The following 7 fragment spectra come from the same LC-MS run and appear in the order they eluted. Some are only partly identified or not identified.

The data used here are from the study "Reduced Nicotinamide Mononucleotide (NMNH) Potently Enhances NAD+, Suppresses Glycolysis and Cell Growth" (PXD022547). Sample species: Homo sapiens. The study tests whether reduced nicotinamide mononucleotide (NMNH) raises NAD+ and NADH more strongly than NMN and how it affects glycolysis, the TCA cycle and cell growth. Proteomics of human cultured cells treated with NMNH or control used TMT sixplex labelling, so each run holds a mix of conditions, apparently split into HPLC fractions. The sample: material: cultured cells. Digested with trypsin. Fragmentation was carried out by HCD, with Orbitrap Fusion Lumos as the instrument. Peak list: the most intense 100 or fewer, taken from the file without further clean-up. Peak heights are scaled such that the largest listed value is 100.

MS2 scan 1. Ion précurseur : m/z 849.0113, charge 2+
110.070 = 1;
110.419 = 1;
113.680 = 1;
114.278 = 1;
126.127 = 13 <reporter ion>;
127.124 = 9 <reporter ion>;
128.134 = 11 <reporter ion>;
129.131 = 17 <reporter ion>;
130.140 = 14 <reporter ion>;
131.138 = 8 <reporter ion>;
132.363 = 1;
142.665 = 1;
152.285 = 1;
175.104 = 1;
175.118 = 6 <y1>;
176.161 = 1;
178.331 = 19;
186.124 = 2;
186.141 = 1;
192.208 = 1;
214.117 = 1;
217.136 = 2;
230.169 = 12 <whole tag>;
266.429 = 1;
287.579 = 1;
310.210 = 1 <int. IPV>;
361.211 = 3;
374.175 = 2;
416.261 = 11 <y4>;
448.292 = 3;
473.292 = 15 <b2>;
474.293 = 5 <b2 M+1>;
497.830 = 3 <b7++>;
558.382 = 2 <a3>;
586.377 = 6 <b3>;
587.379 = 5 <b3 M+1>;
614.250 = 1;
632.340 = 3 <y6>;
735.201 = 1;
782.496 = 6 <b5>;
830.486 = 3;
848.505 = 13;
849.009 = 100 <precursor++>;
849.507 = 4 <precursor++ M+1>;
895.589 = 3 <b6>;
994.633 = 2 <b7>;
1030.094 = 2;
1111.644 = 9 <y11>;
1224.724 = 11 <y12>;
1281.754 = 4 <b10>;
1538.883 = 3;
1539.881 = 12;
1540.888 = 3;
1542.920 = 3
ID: K(tmt)DIPVLVATDVAAR
Estimated confidence: favoured, 80%
Runners-up: (tmt)-KDIPVLVATDVAAR [outside chance, 15%]
The peaks do not settle the modification site.
From protein: ATP-dependent RNA helicase DDX42 (DDX42, Q86XP3)
Residues: 547-560

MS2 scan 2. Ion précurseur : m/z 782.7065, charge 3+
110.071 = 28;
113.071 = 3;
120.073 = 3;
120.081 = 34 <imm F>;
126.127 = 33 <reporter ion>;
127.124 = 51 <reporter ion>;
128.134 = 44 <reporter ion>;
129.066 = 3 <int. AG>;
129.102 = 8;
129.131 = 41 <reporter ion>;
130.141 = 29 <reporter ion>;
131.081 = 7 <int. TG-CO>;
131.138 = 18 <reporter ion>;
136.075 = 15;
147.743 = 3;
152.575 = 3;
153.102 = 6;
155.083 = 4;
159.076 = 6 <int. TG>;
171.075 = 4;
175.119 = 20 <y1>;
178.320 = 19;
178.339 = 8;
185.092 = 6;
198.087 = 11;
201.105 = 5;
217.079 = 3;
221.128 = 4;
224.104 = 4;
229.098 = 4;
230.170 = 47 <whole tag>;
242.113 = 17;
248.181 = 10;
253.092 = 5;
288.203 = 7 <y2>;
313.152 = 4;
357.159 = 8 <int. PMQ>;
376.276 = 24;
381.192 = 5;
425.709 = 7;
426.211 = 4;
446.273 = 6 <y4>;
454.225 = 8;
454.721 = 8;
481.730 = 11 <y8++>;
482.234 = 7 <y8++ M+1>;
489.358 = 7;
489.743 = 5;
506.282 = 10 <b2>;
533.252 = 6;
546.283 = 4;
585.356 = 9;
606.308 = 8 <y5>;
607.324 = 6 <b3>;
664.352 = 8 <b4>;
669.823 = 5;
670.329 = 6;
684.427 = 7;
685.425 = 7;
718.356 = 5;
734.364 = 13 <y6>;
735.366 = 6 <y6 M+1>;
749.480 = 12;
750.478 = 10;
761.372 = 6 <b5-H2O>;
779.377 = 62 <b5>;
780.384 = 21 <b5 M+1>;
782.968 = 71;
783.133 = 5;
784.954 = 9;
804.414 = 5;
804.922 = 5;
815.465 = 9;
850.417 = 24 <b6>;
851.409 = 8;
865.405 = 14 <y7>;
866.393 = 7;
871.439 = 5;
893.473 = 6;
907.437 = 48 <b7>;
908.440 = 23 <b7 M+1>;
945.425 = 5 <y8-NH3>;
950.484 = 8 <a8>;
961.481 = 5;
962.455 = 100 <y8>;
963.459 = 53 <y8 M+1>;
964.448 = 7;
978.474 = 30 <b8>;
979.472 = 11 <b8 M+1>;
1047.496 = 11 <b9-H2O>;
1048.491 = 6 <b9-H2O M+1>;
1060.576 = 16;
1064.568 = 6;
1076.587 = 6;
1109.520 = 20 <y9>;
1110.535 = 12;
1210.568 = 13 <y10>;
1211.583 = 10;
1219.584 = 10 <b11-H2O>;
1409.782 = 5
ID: (tmt)-FETGDAGASATFPMQC(cam)SALR
Estimated confidence: secure, 99%
Mods: a TMT 6/10/11-plex tag on the N-terminus and carbamidomethylation on C16
Explained intensity: 63%
Termini: one end was not made by the enzyme
Residues whose order the peaks leave open: F1-E2, S9-A10, S17-A18

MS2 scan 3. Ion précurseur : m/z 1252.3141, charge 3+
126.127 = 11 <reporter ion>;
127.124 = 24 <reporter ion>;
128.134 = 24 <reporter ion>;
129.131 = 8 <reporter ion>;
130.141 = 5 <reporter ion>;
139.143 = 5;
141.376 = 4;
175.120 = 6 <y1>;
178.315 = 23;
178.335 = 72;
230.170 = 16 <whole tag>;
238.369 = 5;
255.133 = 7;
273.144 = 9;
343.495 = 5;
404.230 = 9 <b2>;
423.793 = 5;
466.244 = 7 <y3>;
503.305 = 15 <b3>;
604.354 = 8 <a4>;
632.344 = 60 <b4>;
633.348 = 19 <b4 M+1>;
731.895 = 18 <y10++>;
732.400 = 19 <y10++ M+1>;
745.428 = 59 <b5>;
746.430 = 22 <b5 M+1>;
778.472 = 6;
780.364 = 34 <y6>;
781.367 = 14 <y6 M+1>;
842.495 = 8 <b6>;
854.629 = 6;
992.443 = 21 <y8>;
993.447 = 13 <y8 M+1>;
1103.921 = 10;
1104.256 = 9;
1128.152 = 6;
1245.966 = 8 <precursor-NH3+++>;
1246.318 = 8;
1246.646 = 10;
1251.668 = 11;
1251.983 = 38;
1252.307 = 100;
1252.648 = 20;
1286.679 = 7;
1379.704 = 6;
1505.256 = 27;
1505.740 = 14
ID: (tmt)-SSVELPPYSGTVLC(cam)GTQAVDK(tmt)LPDGQEYQR with an M+2 precursor
Estimated confidence: probable, 90%
Mods: a TMT 6/10/11-plex tag on the N-terminus, carbamidomethylation on C14 and a TMT 6/10/11-plex tag on K21
Explained intensity: 51%
From protein: Ubiquitin carboxyl-terminal hydrolase 10 (USP10, Q14694)
Residues: 27-56
Residues whose order the peaks leave open: S1-S2, P7-D20, K21-L22, P23-D24, G25-E27, Y28-Q29

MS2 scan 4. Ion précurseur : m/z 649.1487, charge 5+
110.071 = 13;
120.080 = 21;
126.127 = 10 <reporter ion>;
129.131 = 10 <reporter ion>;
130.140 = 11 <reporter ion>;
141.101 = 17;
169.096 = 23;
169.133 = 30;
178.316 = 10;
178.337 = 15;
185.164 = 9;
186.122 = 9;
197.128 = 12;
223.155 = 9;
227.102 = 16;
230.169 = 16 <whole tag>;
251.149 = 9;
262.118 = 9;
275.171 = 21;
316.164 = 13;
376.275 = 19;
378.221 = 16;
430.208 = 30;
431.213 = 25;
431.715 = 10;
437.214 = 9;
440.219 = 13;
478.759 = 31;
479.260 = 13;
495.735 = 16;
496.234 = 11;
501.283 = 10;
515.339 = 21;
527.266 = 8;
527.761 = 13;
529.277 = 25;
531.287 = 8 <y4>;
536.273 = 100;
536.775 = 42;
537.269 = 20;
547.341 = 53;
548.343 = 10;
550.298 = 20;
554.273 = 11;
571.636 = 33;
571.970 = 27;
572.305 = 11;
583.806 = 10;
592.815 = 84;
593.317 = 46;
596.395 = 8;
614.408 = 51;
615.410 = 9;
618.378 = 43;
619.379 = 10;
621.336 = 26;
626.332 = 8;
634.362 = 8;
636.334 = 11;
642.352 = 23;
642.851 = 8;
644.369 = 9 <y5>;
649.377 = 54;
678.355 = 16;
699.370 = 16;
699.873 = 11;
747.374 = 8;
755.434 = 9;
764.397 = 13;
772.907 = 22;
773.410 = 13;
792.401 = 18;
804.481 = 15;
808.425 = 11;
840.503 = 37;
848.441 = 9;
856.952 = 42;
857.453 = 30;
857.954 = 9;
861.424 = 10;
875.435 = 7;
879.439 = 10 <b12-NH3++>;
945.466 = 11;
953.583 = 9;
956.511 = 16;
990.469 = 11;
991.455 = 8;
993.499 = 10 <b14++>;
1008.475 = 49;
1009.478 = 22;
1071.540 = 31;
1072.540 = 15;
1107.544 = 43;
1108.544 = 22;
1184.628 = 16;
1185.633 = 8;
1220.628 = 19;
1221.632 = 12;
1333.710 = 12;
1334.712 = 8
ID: (tmt)-DC(cam)VGPEVEK(tmt)AC(cam)ANPAAGSVILLENLR with an M+1 precursor
Estimated confidence: uncertain, 45%
Runners-up: anything else [uncertain, 55%]

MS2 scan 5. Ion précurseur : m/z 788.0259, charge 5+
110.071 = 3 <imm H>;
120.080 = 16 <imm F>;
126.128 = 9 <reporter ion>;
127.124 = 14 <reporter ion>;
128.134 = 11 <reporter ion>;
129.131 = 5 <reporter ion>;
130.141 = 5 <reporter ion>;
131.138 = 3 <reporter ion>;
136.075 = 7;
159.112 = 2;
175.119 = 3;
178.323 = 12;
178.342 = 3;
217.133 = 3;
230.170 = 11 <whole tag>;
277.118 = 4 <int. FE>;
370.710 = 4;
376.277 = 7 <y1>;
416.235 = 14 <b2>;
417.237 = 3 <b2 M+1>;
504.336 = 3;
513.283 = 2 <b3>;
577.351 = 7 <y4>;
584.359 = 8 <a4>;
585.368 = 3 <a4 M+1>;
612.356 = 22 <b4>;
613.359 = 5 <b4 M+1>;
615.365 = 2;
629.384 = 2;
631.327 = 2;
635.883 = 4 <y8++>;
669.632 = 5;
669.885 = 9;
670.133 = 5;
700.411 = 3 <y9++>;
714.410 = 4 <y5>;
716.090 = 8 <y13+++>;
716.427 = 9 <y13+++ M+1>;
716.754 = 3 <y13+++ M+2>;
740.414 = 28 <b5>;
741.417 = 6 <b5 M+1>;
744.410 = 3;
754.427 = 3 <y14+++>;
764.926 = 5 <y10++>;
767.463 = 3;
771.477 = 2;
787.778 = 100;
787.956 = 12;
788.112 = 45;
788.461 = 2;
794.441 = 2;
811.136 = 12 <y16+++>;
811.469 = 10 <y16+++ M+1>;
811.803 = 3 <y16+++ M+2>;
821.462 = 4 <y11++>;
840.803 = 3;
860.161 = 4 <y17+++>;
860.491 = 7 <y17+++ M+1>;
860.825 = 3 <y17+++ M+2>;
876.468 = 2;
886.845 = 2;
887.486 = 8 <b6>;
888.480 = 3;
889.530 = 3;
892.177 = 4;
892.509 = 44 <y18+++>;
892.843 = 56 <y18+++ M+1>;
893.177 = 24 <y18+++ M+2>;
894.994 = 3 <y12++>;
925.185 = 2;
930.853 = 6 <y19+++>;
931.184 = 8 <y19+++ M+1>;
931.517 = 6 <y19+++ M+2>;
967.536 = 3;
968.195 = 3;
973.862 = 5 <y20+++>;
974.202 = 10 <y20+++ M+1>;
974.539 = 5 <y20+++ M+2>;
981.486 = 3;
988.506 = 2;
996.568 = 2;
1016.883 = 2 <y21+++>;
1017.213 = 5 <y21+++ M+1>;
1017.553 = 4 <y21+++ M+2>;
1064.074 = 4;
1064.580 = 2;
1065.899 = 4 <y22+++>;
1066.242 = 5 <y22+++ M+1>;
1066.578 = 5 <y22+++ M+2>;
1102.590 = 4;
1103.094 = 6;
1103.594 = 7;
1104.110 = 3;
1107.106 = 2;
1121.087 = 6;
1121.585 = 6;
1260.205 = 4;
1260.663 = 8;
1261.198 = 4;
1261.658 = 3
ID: (tmt)-EGPVQFEEDPFGLDK(tmt)FLEEAK(tmt)QHGGSK(tmt) with an M+1 precursor
Estimated confidence: secure, 99%
Mods: a TMT 6/10/11-plex tag on the N-terminus, a TMT 6/10/11-plex tag on K15, a TMT 6/10/11-plex tag on K21 and a TMT 6/10/11-plex tag on K27
Explained intensity: 59%
From protein: SNW domain-containing protein 1 (SNW1, Q13573)
Residues: 489-515
Residues whose order the peaks leave open: E1-G2, G12-L13, A20-Q22, G24-S26

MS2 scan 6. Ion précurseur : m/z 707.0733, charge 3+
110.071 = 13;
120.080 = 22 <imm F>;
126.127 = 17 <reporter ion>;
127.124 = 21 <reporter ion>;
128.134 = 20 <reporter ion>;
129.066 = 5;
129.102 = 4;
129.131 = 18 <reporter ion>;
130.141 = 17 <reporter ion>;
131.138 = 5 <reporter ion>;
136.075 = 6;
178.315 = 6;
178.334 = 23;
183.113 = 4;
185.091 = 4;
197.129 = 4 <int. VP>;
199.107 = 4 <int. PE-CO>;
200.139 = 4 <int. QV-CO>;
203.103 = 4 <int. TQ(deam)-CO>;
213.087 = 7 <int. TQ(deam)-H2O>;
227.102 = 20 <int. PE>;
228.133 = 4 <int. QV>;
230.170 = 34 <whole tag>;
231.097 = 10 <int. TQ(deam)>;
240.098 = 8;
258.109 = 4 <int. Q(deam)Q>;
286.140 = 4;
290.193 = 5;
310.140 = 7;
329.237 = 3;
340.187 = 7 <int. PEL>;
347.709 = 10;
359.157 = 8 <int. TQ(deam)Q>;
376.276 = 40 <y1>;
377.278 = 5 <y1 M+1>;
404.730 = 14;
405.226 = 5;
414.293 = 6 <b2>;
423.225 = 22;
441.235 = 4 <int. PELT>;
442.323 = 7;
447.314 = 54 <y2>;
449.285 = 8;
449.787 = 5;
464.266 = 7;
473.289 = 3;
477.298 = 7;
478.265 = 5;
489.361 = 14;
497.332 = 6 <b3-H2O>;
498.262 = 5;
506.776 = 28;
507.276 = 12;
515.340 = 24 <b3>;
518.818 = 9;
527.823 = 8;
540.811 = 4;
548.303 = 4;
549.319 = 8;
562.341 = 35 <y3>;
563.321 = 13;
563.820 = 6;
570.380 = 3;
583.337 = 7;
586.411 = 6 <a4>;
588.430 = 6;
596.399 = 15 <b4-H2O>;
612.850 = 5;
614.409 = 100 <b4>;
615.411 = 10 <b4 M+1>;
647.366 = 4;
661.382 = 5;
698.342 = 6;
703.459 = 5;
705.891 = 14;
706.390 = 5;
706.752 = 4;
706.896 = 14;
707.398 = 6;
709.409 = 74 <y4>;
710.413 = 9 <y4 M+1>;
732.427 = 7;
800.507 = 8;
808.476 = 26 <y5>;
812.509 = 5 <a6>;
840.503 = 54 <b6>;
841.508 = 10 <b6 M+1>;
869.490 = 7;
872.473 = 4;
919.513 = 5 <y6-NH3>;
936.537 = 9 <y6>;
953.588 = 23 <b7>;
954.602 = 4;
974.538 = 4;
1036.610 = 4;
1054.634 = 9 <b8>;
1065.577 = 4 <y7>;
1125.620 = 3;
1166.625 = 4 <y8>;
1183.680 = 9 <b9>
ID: (tmt)-ALTVPELTQ(deam)QVFDAK(tmt)
Estimated confidence: secure, 99%
Mods: a TMT 6/10/11-plex tag on the N-terminus, deamidation on Q9 and a TMT 6/10/11-plex tag on K15
Explained intensity: 65%
From protein: Tubulin beta chain (TUBB, P07437)
Residues: 283-297
Residues whose order the peaks leave open: A1-L2, P5-E6

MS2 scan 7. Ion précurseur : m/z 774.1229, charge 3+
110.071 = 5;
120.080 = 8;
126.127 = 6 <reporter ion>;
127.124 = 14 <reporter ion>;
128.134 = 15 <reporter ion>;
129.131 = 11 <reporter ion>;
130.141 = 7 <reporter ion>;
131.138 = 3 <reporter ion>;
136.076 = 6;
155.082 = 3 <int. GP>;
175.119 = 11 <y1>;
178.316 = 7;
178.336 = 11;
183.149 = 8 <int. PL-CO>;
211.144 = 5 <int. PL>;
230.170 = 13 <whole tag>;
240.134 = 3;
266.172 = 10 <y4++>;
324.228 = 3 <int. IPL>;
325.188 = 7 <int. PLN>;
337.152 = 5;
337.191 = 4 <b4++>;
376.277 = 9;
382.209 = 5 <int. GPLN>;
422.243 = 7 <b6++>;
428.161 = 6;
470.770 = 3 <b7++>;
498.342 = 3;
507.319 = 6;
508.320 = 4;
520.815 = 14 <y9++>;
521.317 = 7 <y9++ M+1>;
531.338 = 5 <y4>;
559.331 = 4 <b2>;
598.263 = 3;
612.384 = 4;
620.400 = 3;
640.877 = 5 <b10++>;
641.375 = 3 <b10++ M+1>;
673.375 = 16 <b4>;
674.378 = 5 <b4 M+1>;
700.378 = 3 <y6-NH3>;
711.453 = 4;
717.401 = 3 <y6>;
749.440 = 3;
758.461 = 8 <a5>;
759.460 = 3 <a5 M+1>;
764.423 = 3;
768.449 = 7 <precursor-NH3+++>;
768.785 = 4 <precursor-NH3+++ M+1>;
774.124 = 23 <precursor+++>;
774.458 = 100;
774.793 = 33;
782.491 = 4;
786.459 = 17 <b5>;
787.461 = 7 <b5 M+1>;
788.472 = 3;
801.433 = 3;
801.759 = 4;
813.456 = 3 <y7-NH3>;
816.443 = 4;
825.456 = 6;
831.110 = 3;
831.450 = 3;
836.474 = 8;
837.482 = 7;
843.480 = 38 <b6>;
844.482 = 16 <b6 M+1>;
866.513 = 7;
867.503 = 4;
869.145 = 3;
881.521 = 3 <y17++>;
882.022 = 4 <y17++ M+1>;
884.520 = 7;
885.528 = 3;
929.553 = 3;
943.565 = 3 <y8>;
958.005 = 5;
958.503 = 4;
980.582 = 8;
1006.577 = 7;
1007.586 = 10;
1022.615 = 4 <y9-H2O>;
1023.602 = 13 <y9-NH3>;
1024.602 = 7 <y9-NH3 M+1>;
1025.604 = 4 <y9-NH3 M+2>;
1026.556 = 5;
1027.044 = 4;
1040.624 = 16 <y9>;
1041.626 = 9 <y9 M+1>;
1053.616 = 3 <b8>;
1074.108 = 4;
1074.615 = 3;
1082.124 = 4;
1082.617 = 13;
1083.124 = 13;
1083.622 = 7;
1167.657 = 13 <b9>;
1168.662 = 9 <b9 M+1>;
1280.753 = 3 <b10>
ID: (tmt)-K(lac)EGGLGPLNIPLLADVTRR
Estimated confidence: favoured, 75%
Runners-up: anything else [outside chance, 25%]